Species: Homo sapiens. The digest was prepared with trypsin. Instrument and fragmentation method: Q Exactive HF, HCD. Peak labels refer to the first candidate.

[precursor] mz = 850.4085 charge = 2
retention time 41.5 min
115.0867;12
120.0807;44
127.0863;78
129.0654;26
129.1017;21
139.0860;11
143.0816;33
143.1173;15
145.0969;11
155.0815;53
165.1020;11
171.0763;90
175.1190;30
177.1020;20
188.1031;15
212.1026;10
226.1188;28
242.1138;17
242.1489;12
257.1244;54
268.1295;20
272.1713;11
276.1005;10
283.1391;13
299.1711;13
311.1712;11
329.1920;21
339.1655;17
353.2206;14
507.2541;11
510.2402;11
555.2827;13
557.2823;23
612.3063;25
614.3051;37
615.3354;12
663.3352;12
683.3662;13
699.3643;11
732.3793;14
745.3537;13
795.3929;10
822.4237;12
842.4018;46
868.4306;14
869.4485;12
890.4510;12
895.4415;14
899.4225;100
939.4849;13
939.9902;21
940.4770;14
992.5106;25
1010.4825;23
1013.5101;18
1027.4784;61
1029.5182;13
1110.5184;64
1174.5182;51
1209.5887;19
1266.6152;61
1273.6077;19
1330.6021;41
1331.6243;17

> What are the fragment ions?
129.07 is b2; 175.12 is y1; 257.12 is b3; 272.17 is y2; 283.14 is int QGP; 299.17 is int QLG; 329.19 is y3; 557.28 is y5; 614.31 is y6; 745.35 is y7; 842.40 is y8; 899.42 is y9; 1027.48 is y10; 1110.52 is y11-CH4SO; 1174.52 is y11; 1209.59 is y12-CH4SO; 1266.62 is y13-CH4SO; 1330.60 is y13

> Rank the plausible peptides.
GAQLGVM(ox)QGPMGPMGPR [high]